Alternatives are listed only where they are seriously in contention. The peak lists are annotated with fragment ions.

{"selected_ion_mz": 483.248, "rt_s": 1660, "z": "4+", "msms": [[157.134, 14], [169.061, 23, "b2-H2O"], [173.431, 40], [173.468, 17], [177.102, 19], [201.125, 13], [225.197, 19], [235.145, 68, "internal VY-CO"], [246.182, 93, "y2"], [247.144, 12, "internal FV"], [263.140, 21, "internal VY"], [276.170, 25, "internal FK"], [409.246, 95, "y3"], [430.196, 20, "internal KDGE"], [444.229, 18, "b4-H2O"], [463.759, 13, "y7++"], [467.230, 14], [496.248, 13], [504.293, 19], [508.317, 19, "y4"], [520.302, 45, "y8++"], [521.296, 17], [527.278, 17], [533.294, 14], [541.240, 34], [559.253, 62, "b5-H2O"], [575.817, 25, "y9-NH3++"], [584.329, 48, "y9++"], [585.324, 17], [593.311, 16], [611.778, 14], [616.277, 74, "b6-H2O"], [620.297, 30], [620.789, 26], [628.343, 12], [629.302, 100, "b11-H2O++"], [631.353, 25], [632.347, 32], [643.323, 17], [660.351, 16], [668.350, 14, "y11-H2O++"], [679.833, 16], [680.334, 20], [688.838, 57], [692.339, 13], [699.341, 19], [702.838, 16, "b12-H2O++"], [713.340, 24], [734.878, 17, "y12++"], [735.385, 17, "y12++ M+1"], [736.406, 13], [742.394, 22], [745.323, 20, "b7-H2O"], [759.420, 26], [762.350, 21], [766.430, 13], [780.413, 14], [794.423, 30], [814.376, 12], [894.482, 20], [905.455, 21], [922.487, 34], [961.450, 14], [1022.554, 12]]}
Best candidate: EGFKDGEQLRDFVYVK (90%)
PTMs: none
Chemical formula: C88H132N22O27
Monoisotopic mass: 1928.9632 Da
Intensity explained: 50%
Bonds covered: 7 of 15
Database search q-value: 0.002
Protein match: ADP-L-glycero-D-manno-heptose-6-epimerase (hldD, Q8RIA5)
Species: Fusobacterium nucleatum
Residues the ladder does not order: E1-K4, D5-E7, R10-F12, V15-K16

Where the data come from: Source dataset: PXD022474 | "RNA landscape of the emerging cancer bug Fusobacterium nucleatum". The specimen is from Fusobacterium nucleatum subsp. nucleatum ATCC 23726. Experimental condition: strain: ATCC 23726. Enzyme: trypsin. Fragmentation was carried out by HCD, with Orbitrap Fusion as the instrument.